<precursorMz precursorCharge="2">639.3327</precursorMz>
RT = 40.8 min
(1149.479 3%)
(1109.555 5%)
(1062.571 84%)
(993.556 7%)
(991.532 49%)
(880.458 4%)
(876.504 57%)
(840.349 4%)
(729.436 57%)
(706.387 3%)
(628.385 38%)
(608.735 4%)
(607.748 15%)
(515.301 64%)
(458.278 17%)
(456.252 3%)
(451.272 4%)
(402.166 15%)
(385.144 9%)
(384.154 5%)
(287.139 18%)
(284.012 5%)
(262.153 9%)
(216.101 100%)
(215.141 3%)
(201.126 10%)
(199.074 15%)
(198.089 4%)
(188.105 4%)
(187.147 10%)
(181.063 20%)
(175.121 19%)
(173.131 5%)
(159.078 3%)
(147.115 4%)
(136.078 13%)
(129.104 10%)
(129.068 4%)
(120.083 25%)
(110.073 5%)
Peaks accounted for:
* 175.121 = y1+ +R
* 262.153 = y2+ +S
* 458.278 = y4+ +PV
* 515.301 = y5+ +G
* 628.385 = y6+ +L
* 729.436 = y7+ +T
* 876.504 = y8+ +F
* 991.532 = y9+ +N[Deamidated]
* 1062.571 = y10+ +A
* 216.101 = b2+ +SQ
* 287.139 = b3+ +A
* 402.166 = b4+ +N[Deamidated]
* 198.089 = b2-H2O+
* 199.074 = b2-NH3+
* 384.154 = b4-H2O+
* 385.144 = b4-NH3+
* 188.105 = a2+
* 187.147 = int. TL-CO
* 215.141 = int. TL
* 120.083 = Imm-F
Candidate: SQAN[Deamidated]FTLGPVSR
Assignment confidence: 0.99
Not ruled out: none in contention
Measured neutral mass: 1276.651 Da
Order not fixed by the main ion series: S1-Q2, P9-V10

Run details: Organism of origin: Homo sapiens. How were the ions fragmented? By HCD.